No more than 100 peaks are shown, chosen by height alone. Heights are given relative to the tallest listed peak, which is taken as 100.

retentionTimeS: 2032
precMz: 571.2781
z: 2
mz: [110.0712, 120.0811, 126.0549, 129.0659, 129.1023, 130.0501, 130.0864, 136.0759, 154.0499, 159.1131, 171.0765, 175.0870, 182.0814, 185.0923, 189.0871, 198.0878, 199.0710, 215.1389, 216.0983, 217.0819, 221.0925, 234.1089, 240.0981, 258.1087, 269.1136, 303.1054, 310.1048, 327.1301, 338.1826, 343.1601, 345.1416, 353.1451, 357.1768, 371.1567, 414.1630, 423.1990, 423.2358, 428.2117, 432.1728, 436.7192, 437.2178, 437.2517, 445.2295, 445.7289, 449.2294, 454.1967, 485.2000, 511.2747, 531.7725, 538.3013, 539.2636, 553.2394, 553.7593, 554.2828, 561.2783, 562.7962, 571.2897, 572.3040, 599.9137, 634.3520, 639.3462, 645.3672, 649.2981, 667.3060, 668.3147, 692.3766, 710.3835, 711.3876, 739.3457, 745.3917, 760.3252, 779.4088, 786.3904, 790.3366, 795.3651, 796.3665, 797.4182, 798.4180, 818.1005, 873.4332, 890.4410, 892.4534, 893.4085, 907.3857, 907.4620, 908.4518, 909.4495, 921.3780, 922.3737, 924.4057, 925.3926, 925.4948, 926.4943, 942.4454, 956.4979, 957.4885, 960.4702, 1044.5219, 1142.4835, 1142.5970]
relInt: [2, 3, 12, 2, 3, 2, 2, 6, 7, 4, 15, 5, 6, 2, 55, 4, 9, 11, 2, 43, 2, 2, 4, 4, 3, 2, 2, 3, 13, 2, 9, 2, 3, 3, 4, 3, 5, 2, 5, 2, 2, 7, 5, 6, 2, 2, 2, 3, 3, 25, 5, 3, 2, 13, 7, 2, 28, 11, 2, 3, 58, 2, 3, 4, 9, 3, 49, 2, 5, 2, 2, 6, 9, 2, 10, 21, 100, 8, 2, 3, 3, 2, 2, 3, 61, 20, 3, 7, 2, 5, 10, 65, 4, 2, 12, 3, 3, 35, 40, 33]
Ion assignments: 182.0814: y1 +Y; 338.1826: y2 +R; 437.2517: y3 +V; 538.3013: y4 +T; 639.3462: y5 +T; 710.3835: y6 +A; 797.4182: y7 +S; 217.0819: b2 +SE; 345.1416: b3 +Q; 432.1728: b4 +S; 960.4702: b9; 692.3766: y6-H2O; 779.4088: y7-H2O; 907.4620: y8-H2O; 908.4518: y8-NH3; 199.0710: b2-H2O; 327.1301: b3-H2O; 414.1630: b4-H2O; 485.2000: b5-H2O; 189.0871: a2; 198.0878: internal QS-H2O; 216.0983: internal QS; 240.0981: internal EQ-H2O; 258.1087: internal EQ; 136.0759: Y immonium; 711.3876: y6 M+1; 798.4180: y7 M+1; 909.4495: y8-NH3 M+1
Match: SEQSATTVRY (very high, 99%)
Monoisotopic mass: 1140.5411 Da; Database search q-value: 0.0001; Protein's organism: Homo sapiens; Precursor neutral mass: 1140.542 Da
Likely co-fragmented peptide: SEEGAEDRTF (2+), giving 423.2358: y3; 667.3060: y5; 795.3651: y7; 924.4057: y8

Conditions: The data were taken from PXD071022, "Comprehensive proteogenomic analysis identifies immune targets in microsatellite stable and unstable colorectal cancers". Organism: Homo sapiens. Sample details: material: primary tumor tissue (sigmoid colon); clinical group: colon adenocarcinoma; extract: HLA class I peptides (W6/32 immunoprecipitation). Proteolytic digestion was not part of the sample preparation. Source instrument: Orbitrap Ascend.